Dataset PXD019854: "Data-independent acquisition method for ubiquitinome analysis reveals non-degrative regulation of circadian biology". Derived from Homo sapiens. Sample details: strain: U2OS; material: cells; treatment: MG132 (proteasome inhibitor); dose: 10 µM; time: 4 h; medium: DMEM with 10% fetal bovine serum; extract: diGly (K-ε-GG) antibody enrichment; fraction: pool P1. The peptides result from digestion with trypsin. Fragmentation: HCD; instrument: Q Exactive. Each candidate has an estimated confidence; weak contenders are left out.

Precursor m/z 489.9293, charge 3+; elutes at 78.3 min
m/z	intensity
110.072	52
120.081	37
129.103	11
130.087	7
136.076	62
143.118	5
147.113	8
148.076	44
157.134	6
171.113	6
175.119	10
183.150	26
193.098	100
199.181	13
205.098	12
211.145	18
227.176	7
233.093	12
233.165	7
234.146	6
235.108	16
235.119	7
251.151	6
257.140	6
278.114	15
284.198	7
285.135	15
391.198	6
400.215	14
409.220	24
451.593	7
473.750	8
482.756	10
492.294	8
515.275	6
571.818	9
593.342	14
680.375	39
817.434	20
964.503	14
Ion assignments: {"immonium H": 110.07, "immonium F": 120.08, "immonium Y": 136.08, "int(GL-CO)": 143.12, "int(GL)": 171.11, "y1": 175.12, "a1": 193.10, "int(LI-CO)": 199.18, "int(LI)": 227.18, "int(FH-CO)": 257.14, "b2": 278.11, "int(GLI)": 284.20, "int(FH)": 285.14, "b3": 391.20, "y7-H2O++": 400.22, "y7++": 409.22, "y8-H2O++": 473.75, "y8++": 482.76, "y4": 492.29, "y5": 593.34, "y6": 680.38, "y7": 817.43, "y8": 964.50}
Proposed peptide: [Carbamidomethyl]-YGLIFHSTFIGR
Estimated probability: 65%